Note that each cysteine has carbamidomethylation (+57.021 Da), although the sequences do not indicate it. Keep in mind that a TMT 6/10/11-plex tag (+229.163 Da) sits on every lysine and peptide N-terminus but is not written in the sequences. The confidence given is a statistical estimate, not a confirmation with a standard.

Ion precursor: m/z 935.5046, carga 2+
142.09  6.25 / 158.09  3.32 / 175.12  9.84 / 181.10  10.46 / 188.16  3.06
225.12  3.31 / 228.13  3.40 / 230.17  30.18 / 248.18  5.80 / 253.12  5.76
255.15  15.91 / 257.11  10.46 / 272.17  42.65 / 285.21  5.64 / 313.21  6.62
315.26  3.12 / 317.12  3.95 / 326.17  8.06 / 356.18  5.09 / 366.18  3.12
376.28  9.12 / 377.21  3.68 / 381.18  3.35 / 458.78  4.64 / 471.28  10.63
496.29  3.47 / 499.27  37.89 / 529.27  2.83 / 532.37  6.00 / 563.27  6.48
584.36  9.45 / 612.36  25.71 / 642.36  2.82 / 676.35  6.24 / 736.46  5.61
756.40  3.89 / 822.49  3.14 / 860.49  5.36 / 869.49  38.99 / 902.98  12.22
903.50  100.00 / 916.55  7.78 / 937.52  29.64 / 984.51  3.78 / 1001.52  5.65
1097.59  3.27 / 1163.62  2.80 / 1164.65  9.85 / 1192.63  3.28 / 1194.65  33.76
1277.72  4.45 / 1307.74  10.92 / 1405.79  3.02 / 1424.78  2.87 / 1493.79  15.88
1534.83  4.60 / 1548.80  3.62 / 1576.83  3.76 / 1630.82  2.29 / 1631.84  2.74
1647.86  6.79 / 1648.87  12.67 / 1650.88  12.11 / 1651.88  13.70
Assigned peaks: 175.12 y1, 272.17 y2, 529.27 y4, 642.36 y5, 756.40 y6, 869.49 y7, 984.51 y8, 1097.59 y9, 1194.65 y10, 1307.74 y11, 1493.79 y13, 377.21 b1, 563.27 b3, 676.35 b4, 1001.52 b7, 158.09 y1-17, 255.15 y2-17, 499.27 b3-64, 612.36 b4-64, 822.49 b6-64, 937.52 b7-64, 1164.65 b9-64, 1277.72 b10-64, 1405.79 b11-64, 1534.83 b12-64, 903.50 precursor-64(2+), 326.17 PLD internal, 230.17 tag ion
Peptide call: M(+15.99)GELPLDINIQEPR
Match confidence: 0.99
Chemical formula: C78[13C]4H137N20[15N]O26S
Explained intensity: 68%
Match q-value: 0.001
Taxon: Homo sapiens
Stretches of unproven order: G2-E3, Q11-E12

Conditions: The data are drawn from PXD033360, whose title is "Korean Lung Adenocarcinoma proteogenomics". The sample derives from Homo sapiens. The peptides come from proteins digested with trypsin. MS instrument: Q Exactive | fragmentation: HCD.